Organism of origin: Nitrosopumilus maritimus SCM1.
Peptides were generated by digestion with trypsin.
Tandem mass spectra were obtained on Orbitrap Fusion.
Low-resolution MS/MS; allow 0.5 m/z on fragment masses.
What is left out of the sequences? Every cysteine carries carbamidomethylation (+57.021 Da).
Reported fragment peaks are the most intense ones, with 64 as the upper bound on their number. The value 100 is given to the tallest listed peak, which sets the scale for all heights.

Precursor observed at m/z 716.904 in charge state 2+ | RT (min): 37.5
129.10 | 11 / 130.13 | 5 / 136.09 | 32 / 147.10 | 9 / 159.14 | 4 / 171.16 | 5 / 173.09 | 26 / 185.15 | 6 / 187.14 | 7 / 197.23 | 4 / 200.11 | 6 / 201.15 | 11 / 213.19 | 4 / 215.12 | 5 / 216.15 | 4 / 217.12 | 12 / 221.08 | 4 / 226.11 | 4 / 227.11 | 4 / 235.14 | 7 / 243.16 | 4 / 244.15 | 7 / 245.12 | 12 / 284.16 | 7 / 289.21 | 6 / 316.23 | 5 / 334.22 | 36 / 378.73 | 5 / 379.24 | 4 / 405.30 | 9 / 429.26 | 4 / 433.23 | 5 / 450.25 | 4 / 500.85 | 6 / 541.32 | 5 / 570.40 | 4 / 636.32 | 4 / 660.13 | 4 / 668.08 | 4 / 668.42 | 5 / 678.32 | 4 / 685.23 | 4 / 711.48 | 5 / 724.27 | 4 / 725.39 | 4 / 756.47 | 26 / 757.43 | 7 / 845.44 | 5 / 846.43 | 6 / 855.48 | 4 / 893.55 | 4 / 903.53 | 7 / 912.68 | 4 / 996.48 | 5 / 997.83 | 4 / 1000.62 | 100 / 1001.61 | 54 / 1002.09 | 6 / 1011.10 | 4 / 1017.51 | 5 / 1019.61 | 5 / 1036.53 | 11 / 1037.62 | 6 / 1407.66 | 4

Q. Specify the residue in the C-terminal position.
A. R = arginine.

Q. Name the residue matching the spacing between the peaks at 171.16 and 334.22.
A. Gap of 163.06 observed, consistent with residue mass 163.06 for tyrosine (Y).

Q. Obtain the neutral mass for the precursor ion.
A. 1431.793 Da, which is the difference m/z − 1.00728 multiplied by 2.

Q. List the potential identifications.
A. IGYVPFPGTLNVR, 99%

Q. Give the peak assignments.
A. 756.47 is y7, 378.73 is y7++, 903.53 is y8 +F, 1000.62 is y9 +P, 500.85 is y9++, 171.16 is b2 +IG, 334.22 is b3 +Y, 433.23 is b4 +V, 316.23 is b3-H2O, 405.30 is a4, 136.09 is Imm-Y, 757.43 is y7 13C, 1001.61 is y9 13C